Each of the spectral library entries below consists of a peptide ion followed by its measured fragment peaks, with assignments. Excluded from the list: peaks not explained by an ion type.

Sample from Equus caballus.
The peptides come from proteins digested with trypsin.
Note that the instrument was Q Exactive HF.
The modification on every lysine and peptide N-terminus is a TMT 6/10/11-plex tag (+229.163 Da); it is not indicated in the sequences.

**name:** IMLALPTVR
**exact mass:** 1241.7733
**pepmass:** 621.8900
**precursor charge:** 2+
112.087 = 4 Imm-R-NH3; 157.108 = 3 y1-H2O; 158.092 = 9 y1-NH3; 171.113 = 6 internal-PT-CO; 175.119 = 61 y1;
181.097 = 9 internal-PT-H2O; 199.108 = 8 internal-PT; 201.123 = 3 internal-TV; 230.170 = 100 tag ion; 245.131 = 3 internal-ML;
257.161 = 8 y2-NH3; 274.187 = 5 y2; 280.165 = 4 internal-PTV-H2O; 298.175 = 2 internal-PTV; 315.259 = 24 a1;
316.169 = 6 internal-MLA; 343.254 = 31 b1; 358.209 = 2 y3-NH3; 375.236 = 2 y3; 429.253 = 2 internal-MLAL;
446.301 = 3 a2; 455.261 = 24 y4-NH3; 472.289 = 11 y4; 474.295 = 15 b2; 559.384 = 3 a3;
568.346 = 2 y5-NH3; 585.372 = 4 y5; 587.379 = 20 b3; 612.889 = 3 prec-H2O++; 630.421 = 2 a4;
656.409 = 12 y6; 658.416 = 59 b4; 743.504 = 5 a5; 769.493 = 12 y7; 771.500 = 39 b5;
882.521 = 2 y8-H2O; 900.534 = 35 y8; 951.590 = 4 b7-H2O; 969.598 = 4 b7
//
How sure: confident, 99%

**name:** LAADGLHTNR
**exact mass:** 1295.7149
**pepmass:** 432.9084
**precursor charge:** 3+
110.072 = 100 Imm-H; 112.087 = 2 Imm-R-NH3; 158.092 = 3 y1-NH3; 175.119 = 11 y1; 216.098 = 2 internal-TN;
230.170 = 98 tag ion; 239.114 = 5 internal-HT; 255.132 = 6 y4-H2O++; 264.138 = 10 y4++; 272.135 = 3 y2-NH3;
289.162 = 4 y2; 315.259 = 6 a1; 343.254 = 11 b1; 372.198 = 2 y3-H2O; 373.183 = 2 y3-NH3;
386.296 = 2 a2; 390.209 = 20 y3; 414.291 = 12 b2; 457.334 = 2 a3; 485.328 = 10 b3;
509.258 = 2 y4-H2O; 510.240 = 2 y4-NH3; 527.268 = 13 y4; 600.355 = 15 b4; 657.376 = 16 b5;
697.373 = 3 y6; 742.466 = 4 a6; 770.461 = 3 b6; 954.476 = 1 y9
//
How sure: confident, 99%

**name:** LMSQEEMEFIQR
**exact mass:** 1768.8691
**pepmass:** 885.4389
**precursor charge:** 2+
112.087 = 4 Imm-R-NH3; 120.081 = 16 Imm-F; 158.092 = 4 y1-NH3; 175.119 = 31 y1; 230.170 = 100 tag ion;
286.151 = 12 y2-NH3; 303.177 = 7 y2; 315.259 = 23 a1; 343.254 = 35 b1; 416.259 = 4 y3;
446.299 = 4 a2; 474.295 = 18 b2; 561.325 = 7 b3; 563.330 = 17 y4; 661.387 = 3 a4;
689.385 = 8 b4; 692.368 = 3 y5; 818.428 = 12 b5; 823.412 = 8 y6; 876.932 = 5 prec-NH3++;
947.470 = 20 b6; 952.456 = 9 y7; 1078.511 = 9 b7; 1081.497 = 5 y8; 1179.553 = 4 a8;
1207.554 = 19 b8; 1296.587 = 12 y10; 1354.619 = 7 b9; 1427.630 = 16 y11
//
How sure: confident, 99%

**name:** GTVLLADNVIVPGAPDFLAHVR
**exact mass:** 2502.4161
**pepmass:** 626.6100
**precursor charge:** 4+
110.072 = 14 Imm-H; 120.081 = 13 Imm-F; 141.102 = 4 internal-AP-CO; 155.081 = 60 internal-PG; 157.134 = 3 internal-LA-CO;
159.076 = 3 internal-AD-CO; 169.097 = 4 internal-AP; 175.119 = 13 y1; 185.092 = 4 internal-PD-CO; 185.129 = 5 internal-LA;
185.165 = 16 internal-VL-CO; 186.124 = 8 internal-NV-CO; 187.071 = 6 internal-AD; 197.128 = 3 internal-VP; 209.103 = 3 internal-AH;
213.087 = 13 internal-PD; 213.160 = 8 internal-VL; 214.119 = 7 internal-NV; 226.119 = 51 internal-PGA; 230.077 = 14 internal-DN;
230.170 = 43 tag ion; 254.150 = 5 internal-VPG; 274.187 = 6 y2; 284.124 = 7 internal-APD; 300.155 = 7 internal-LAD;
301.114 = 14 internal-ADN; 325.186 = 3 internal-VPGA; 327.203 = 3 internal-NVI; 329.146 = 8 internal-DNV; 360.155 = 7 internal-PDF;
371.722 = 3 y6++; 388.240 = 9 b2; 394.219 = 5 y3-NH3; 400.183 = 3 internal-ADNV; 411.246 = 12 y3;
414.199 = 3 internal-LADN; 438.198 = 5 internal-PGAPD; 459.313 = 8 a3; 465.257 = 3 y4-NH3; 477.762 = 25 y8++;
482.283 = 22 y4; 487.308 = 46 b3; 513.282 = 6 y9++; 541.792 = 3 y10++; 544.277 = 3 internal-PDFLA;
572.397 = 7 a4; 590.317 = 27 y11++; 595.367 = 13 y5; 600.392 = 100 b4; 681.336 = 3 internal-PDFLAH;
685.482 = 4 a5; 713.476 = 52 b5; 725.410 = 3 y6-NH3; 742.435 = 36 y6; 784.513 = 17 b6;
857.463 = 17 y7; 899.540 = 31 b7; 937.491 = 3 y8-NH3; 954.516 = 71 y8; 1013.584 = 26 b8;
1025.552 = 6 y9; 1082.574 = 24 y10; 1112.652 = 4 b9; 1179.627 = 28 y11
//
How sure: confident, 99%